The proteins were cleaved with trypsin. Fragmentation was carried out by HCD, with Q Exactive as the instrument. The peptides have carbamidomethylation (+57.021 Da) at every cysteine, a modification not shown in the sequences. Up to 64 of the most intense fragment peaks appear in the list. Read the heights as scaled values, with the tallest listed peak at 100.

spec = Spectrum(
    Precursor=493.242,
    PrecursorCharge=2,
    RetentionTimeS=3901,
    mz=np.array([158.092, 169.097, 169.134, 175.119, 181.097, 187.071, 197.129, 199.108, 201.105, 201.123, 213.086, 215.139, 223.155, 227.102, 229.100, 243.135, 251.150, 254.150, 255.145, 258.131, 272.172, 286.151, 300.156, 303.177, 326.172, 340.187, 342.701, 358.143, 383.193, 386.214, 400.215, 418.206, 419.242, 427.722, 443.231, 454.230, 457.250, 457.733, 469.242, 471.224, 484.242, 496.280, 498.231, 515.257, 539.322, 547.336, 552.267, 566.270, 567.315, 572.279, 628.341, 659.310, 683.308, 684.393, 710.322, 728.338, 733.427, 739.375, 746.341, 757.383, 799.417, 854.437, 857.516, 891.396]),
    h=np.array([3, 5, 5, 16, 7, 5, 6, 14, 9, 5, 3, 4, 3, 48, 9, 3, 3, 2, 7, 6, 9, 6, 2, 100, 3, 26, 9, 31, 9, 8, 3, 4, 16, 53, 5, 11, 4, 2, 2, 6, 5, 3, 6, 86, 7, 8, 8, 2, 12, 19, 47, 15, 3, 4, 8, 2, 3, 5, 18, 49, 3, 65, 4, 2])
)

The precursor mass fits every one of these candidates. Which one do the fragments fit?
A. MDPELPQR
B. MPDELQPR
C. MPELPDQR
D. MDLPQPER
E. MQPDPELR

C

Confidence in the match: confident, 99%
What each peak is: 175.119 y1; 303.177 y2; 418.206 y3; 515.257 y4; 258.131 y4 2+; 628.341 y5; 757.383 y6; 854.437 y7; 427.722 y7 2+; 229.100 b2; 358.143 b3; 471.224 b4; 683.308 b6; 158.092 y1-NH3; 286.151 y2-NH3; 498.231 y4-NH3; 739.375 y6-H2O; 201.105 a2; 443.231 a4; 484.242 p-H2O 2+; 199.108 internal PE-CO; 213.086 internal PD; 215.139 internal EL-CO; 227.102 internal PE; 243.135 internal EL; 326.172 internal LPD; 340.187 internal PEL; 454.230 internal LPDQ; 552.267 internal PELPD